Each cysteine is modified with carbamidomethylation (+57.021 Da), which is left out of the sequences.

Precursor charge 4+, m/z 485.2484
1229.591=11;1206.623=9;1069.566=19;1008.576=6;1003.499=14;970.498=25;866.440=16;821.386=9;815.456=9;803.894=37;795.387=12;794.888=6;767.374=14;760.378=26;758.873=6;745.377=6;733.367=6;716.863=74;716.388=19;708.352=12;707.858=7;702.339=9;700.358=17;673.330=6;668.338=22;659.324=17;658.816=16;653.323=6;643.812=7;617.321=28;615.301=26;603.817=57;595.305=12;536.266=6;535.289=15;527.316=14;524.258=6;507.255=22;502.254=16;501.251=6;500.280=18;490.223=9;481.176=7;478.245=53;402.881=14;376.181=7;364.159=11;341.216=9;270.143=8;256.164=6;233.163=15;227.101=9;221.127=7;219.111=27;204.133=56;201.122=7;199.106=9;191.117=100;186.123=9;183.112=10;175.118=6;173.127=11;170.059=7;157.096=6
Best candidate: AFLSSPEHVNRPINGN[Deamidated]GK (0.95)
Modified residues: deamidation on N16; Formula: C84H132N26O27; Theoretical neutral mass: 1936.9755 Da; Bonds covered: 12 of 17; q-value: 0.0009; Precursor neutral mass: 1936.964 Da; Order taken from the database: A1-F2, P6-E7, N10-R11, G15-N16, G17-K18
Peak labels:
1229.591=11 <n/a>;1206.623=9 <y11>;1069.566=19 <y10>;1008.576=6 <n/a>;1003.499=14 <n/a>;970.498=25 <y9>;866.440=16 <n/a>;821.386=9 <n/a>;815.456=9 <n/a>;803.894=37 <y15(2+)>;795.387=12 <y15-NH3(2+)>;794.888=6 <y15-H2O(2+)>;767.374=14 <n/a>;760.378=26 <y14(2+)>;758.873=6 <n/a>;745.377=6 <n/a>;733.367=6 <internal PEHVNR>;716.863=74 <y13(2+)>;716.388=19 <n/a>;708.352=12 <y13-NH3(2+)>;707.858=7 <y13-H2O(2+)>;702.339=9 <n/a>;700.358=17 <y7>;673.330=6 <n/a>;668.338=22 <b12(2+)>;659.324=17 <n/a>;658.816=16 <n/a>;653.323=6 <n/a>;643.812=7 <n/a>;617.321=28 <n/a>;615.301=26 <n/a>;603.817=57 <y11(2+)>;595.305=12 <y11-NH3(2+)>;536.266=6 <y15(3+)>;535.289=15 <y10(2+)>;527.316=14 <n/a>;524.258=6 <n/a>;507.255=22 <y14(3+)>;502.254=16 <n/a>;501.251=6 <n/a>;500.280=18 <n/a>;490.223=9 <y5>;481.176=7 <n/a>;478.245=53 <y13(3+)>;402.881=14 <y11(3+)>;376.181=7 <y4>;364.159=11 <internal PEH>;341.216=9 <n/a>;270.143=8 <n/a>;256.164=6 <n/a>;233.163=15 <n/a>;227.101=9 <internal PE>;221.127=7 <n/a>;219.111=27 <b2>;204.133=56 <y2>;201.122=7 <internal LS>;199.106=9 <internal PE-CO>;191.117=100 <a2>;186.123=9 <y2-H2O>;183.112=10 <internal LS-H2O>;175.118=6 <n/a>;173.127=11 <internal LS-CO>;170.059=7 <n/a>;157.096=6 <n/a>

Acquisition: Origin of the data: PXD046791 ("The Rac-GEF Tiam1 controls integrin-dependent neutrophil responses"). Species: Mus musculus. The study asks how the Rac-GEF Tiam1 controls neutrophil adhesion, migration and effector responses. Proteins binding nucleotide-free GST-Rac1-G15A were pulled down from fMLP-stimulated wild type and Tiam1 knockout mouse neutrophils and identified by mass spectrometry. The sample: material: neutrophils; treatment: fMLP; bait GST-Rac1-G15A; extract: GST-Rac1-G15A pull-down, high-pH reversed-phase fractions. The sample was digested using trypsin. MS instrument: Orbitrap Fusion Lumos | fragmentation: HCD.